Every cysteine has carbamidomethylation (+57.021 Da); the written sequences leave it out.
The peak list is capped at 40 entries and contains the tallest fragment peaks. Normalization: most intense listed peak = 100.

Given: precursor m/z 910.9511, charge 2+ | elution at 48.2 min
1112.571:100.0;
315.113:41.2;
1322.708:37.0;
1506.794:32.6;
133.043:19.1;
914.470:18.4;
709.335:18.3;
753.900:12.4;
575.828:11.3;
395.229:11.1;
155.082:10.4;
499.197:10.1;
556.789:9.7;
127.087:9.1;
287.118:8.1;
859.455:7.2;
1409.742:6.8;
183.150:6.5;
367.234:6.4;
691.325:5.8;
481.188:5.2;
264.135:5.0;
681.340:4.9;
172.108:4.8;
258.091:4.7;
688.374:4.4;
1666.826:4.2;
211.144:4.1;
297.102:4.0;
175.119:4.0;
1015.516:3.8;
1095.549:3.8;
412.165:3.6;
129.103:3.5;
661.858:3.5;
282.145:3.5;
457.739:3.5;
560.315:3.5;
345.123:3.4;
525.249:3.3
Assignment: GPCPSPIPTPEQGLSQR - almost certain, 99%
Formula: C77H125N23O26S
Theoretical neutral mass: 1819.8887 Da
Precursor mass error: -0.6 ppm
Share of listed intensity explained: 92%
Bonds covered: 10 of 16
Protein match: Paralemmin-3 (PALM3, A6NDB9)
Species: Homo sapiens
Neutral mass: 1819.888 Da
Residues whose order the peaks leave open: G1-P2, P6-I7, P10-E11, G13-Q16
Explained peaks:
  127.087 a2
  133.043 imm. C(cam)
  155.082 b2
  175.119 y1
  183.150 PI-CO internal
  211.144 PI internal
  258.091 PC internal
  264.135 PSP-H2O internal
  282.145 PSP internal
  287.118 a3
  297.102 b3-H2O
  315.113 b3
  345.123 CPS internal
  395.229 PSPI internal
  412.165 b4
  457.739 y8(2+)
  481.188 b5-H2O
  499.197 b5
  556.789 y10(2+)
  560.315 y5
  661.858 y12(2+)
  681.340 a7
  688.374 y6
  691.325 b7-H2O
  709.335 b7
  753.900 y14(2+)
  914.470 y8
  1015.516 y9
  1095.549 y10-NH3
  1112.571 y10
  1322.708 y12
  1409.742 y13
  1506.794 y14
  1666.826 y15

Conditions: The sample material stems from Homo sapiens. The fragmentation method was HCD.